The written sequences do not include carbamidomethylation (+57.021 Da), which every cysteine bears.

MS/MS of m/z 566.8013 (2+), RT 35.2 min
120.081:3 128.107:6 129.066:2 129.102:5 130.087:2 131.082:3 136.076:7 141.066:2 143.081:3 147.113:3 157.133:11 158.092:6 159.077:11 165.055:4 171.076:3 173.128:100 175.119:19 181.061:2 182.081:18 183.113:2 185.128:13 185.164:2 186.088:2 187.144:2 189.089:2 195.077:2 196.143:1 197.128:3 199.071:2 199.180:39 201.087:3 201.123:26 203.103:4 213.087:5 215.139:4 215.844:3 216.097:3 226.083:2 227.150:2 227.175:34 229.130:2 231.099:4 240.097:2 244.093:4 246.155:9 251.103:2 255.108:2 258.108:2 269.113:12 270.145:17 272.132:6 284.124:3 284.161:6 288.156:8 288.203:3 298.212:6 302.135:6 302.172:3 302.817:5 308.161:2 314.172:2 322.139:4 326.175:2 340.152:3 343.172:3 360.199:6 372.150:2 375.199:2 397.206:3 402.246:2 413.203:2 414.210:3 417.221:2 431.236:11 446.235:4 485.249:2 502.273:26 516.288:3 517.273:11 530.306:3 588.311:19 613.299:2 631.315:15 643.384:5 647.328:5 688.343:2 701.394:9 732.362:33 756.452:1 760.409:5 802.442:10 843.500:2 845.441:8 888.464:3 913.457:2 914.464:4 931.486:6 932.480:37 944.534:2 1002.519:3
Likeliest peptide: SISLTEAAANR
Chance of being right: 0.98
Modified residues: none
Calculated monoisotopic mass: 1131.5884 Da
Precursor error: -0.3 ppm
Explained intensity: 52%
Cleavages seen: 8 of 10
Species: Proteus mirabilis
Order not shown by the fragments: S1-I2, A9-N10
Peak assignments: internal-AA (143.081); y1-NH3 (158.092); a2 (173.128); y1 (175.119); b2-H2O (183.113); internal-AN (186.088); internal-LT-CO (187.144); internal-LT-H2O (197.128); internal-EA (201.087); b2 (201.123); internal-TE-CO (203.103); internal-TE-H2O (213.087); internal-LT (215.139); internal-TE (231.099); b3-H2O (270.145); y2-NH3 (272.132); internal-TEA-H2O (284.124); internal-SLT-H2O (284.161); b3 (288.156); internal-TEA (302.135); internal-SLT (302.172); y3-NH3 (343.172); y3 (360.199); y4-NH3 (414.210); y4 (431.236); y5-NH3 (485.249); y5 (502.273); y6-H2O (613.299); y6 (631.315); y7 (732.362); y8 (845.441); y9-H2O (914.464); y9 (932.480)
Looks chimeric with: NEQLMNNIR, 2+, precursor 566.28. Ions: b2 (244.093); y2 (288.203); b3 (372.150); y3 (402.246); y4 (516.288); y5 (647.328); y6 (760.409)

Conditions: Species in the dataset: Candida albicans and Proteus mirabilis HI4320. Pellets were bead-beaten in SDS lysis buffer; supernatants were concentrated on C4 SPE. Proteins were reduced, alkylated, acetone-precipitated and digested with trypsin/LysC. Nano-LC on a 50 cm C18 column, positive ESI, Q Exactive HF data-dependent Top15 HCD, label-free. Recorded for this sample: strain: HI4320; medium: KBM cell culture medium; treatment: none (unconditioned medium); time: 5 h. The peptides come from proteins digested with trypsin. Which instrument? Q Exactive HF.